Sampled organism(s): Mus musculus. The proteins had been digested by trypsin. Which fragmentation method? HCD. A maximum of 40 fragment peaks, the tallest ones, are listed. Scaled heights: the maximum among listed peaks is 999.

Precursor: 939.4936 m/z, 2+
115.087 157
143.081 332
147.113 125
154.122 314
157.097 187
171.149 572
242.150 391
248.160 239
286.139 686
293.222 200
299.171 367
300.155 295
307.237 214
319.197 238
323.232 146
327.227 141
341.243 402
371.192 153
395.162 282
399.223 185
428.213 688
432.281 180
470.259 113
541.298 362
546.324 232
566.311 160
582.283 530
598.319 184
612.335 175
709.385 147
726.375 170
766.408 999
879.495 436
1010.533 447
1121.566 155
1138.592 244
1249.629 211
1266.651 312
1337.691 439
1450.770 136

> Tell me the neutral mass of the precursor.
Taking the proton mass 1.00728 off the m/z and then multiplying by 2 gives 1876.973 Da.

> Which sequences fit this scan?
#1 (carb)-VVGELAQQMIGYNLATK (prob. 0.90)

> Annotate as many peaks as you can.
115.087 (a1); 143.081 (b1); 147.113 (y1); 157.097 (int(VG)); 242.150 (b2); 248.160 (y2); 286.139 (int(VGE)); 299.171 (b3); 300.155 (int(GEL)); 319.197 (y3); 371.192 (int(GELA)); 399.223 (int(VGEL)); 428.213 (b4); 432.281 (y4); 541.298 (b5); 546.324 (y5); 612.335 (b6); 709.385 (y6); 766.408 (y7); 879.495 (y8); 1010.533 (y9); 1121.566 (y10-NH3); 1138.592 (y10); 1249.629 (y11-NH3); 1266.651 (y11); 1337.691 (y12); 1450.770 (y13)

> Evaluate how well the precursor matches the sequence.
The error is +0.5 ppm, given a calculated m/z of 939.4931.

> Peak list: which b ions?
b1, b2, b3, b4, b5 and b6.